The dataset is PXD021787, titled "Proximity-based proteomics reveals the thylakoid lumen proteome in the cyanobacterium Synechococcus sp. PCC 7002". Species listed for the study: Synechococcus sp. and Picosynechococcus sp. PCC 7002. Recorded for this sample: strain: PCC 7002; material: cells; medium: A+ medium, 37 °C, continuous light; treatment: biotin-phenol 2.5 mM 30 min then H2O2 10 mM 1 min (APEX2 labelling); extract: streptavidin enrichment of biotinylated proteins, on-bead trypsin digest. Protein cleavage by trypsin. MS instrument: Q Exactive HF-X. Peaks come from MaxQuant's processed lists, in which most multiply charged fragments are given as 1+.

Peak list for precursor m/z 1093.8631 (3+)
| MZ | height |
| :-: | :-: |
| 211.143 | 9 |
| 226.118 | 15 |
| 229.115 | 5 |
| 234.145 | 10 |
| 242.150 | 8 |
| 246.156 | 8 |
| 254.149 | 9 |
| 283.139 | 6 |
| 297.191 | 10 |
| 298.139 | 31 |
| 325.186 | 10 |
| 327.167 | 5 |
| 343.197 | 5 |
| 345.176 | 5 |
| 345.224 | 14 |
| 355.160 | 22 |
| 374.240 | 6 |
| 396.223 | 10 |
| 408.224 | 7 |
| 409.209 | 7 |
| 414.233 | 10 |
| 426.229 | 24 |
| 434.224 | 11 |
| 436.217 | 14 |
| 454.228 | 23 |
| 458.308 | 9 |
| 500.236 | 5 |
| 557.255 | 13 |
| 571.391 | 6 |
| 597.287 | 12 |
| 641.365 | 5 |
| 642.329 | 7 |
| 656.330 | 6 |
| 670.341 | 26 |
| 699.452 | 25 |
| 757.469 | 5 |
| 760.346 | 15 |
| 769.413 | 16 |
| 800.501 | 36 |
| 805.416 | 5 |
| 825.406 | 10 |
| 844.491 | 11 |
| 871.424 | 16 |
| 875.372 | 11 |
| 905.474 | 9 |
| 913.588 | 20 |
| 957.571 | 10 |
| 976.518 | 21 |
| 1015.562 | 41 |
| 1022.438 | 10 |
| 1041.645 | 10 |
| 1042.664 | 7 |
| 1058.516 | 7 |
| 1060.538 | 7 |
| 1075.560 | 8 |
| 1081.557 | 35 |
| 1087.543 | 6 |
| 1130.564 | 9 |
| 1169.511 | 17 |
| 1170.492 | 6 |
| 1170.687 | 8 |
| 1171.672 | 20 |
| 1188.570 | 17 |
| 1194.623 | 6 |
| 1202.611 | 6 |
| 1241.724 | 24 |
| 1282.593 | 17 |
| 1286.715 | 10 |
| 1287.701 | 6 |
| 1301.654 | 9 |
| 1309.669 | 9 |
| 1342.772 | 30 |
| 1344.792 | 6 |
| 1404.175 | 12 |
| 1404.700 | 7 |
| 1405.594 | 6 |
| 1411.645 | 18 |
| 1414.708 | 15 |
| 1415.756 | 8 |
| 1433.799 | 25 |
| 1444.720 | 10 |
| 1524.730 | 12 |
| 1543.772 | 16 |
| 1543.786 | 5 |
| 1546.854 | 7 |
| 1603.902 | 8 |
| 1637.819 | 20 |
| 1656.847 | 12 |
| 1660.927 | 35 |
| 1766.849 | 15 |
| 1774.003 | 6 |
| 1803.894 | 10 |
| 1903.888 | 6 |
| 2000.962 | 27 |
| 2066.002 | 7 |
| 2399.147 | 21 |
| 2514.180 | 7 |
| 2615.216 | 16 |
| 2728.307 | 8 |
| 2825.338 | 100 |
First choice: VGPAEPLTDGLNNPHEILEIFFDYYAESK isolated at M+1 - 0.85
Modified residues: none; Chemical formula: C151H220N34O48; Backbone bonds with an ion: 21 of 28; Protein: DNA-directed RNA polymerase subunit beta' (rpoC2, B1XHW1); Protein positions: 1056-1084
Ions assigned:
mz,ion
234.145,y2
434.224,y4
597.287,y5
760.346,y6
875.372,y7
1022.438,y8
1169.511,y9
1282.593,y10
1411.645,y11
1524.730,y12
1637.819,y13
1766.849,y14
1903.888,y15
2000.962,y16
2399.147,y20
2514.180,y21
2615.216,y22
2728.307,y23
2825.338,y24
254.149,b3
325.186,b4
454.228,b5
1202.611,b22²⁺
345.176,y3-H2O
1404.175,y24-H2O²⁺
436.217,b5-H2O
297.191,a4
1087.543,precursor-H2O³⁺
226.118,int(GPA)
298.139,int(PAE)
355.160,int(GPAE)
408.224,int(IFF)